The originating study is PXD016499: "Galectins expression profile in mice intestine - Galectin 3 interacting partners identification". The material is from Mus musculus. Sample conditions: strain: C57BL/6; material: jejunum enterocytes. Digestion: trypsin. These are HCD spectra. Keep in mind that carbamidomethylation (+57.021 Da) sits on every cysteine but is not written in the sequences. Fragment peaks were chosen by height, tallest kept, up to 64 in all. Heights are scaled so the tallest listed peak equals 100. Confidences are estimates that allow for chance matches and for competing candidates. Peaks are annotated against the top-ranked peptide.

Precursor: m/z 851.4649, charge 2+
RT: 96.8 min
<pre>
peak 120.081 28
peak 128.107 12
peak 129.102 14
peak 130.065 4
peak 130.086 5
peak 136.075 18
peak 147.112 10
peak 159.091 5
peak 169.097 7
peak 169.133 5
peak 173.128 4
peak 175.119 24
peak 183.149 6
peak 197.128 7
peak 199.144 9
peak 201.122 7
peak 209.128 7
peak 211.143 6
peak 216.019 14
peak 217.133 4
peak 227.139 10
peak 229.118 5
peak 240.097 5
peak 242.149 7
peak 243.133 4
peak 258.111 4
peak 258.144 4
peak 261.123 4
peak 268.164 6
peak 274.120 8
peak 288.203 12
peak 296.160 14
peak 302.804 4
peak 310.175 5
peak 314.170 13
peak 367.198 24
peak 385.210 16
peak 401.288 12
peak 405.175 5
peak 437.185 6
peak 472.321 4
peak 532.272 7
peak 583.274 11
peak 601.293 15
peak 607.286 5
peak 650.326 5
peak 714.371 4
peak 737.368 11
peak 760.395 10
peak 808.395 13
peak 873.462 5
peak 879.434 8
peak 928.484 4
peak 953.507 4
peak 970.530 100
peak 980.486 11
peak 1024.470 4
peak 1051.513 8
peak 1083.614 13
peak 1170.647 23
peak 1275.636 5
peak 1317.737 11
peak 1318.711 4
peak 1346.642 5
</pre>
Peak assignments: [(175.12, "y1"), (760.40, "y7"), (970.53, "y9"), (1083.61, "y10"), (1170.65, "y11"), (227.14, "b2"), (314.17, "b3"), (385.21, "b4"), (532.27, "b5"), (953.51, "y9-NH3"), (209.13, "b2-H2O"), (296.16, "b3-H2O"), (367.20, "b4-H2O"), (601.29, "b6-H2O"), (128.11, "a1"), (199.14, "a2"), (173.13, "SL-CO internal"), (183.15, "LP-CO internal"), (201.12, "SL internal"), (211.14, "LP internal"), (268.16, "PIG internal"), (120.08, "imm F")]
Leading candidate: (+42.01)-LASAFSLPIGESLAQR
Match confidence: 85%
Other contenders: another sequence or form 15%
Modifications: acetylation on the N-terminus
Chemical formula: C76H124N20O24
Mass error: +3.2 ppm
Explained intensity: 55%
Bond coverage: 8 of 15
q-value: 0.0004
Protein match: Small ribosomal subunit protein mS39 (Ptcd3, Q14C51)
Precursor neutral mass: 1700.915 Da
Residues the ladder does not order: L1-A2, P8-I9, G10-Q15